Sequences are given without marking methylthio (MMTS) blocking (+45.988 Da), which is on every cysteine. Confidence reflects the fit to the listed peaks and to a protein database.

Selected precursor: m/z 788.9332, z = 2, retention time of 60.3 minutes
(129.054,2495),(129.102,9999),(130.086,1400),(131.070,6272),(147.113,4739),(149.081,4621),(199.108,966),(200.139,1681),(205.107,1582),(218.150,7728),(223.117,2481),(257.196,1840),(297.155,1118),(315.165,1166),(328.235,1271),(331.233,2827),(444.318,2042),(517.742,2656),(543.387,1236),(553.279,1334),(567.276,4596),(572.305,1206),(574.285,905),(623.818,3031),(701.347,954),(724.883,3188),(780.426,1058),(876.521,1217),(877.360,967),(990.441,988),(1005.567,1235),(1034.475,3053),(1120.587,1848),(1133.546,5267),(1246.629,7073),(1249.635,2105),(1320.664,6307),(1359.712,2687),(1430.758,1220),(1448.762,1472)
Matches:
1) KKAEDEGFEVLIAK (confidence 0.99)
Mods: none | Molecular formula: C71H117N17O23 | Precursor mass error: +0.6 ppm | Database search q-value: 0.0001 | Measured neutral mass: 1575.852 Da | Order not shown by the fragments: G7-E9
Peaks accounted for:
y1-H2O	129.102
y1-NH3	130.086
y1	147.113
y2-H2O	200.139
y2	218.150
b2	257.196
b3	328.235
y3	331.233
y4	444.318
b9++	517.742
y5	543.387
b10++	567.276
b5	572.305
b11++	623.818
b6	701.347
y13++	724.883
precursor-NH3++	780.426
y8	876.521
y9	1005.567
b9	1034.475
y10	1120.587
b10	1133.546
b11	1246.629
y11	1249.635
y12	1320.664
b12	1359.712
b13	1430.758
y13	1448.762

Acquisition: The sample derives from Marchantia polymorpha. The sample was digested using trypsin. Setup: Orbitrap Exploris 480, HCD.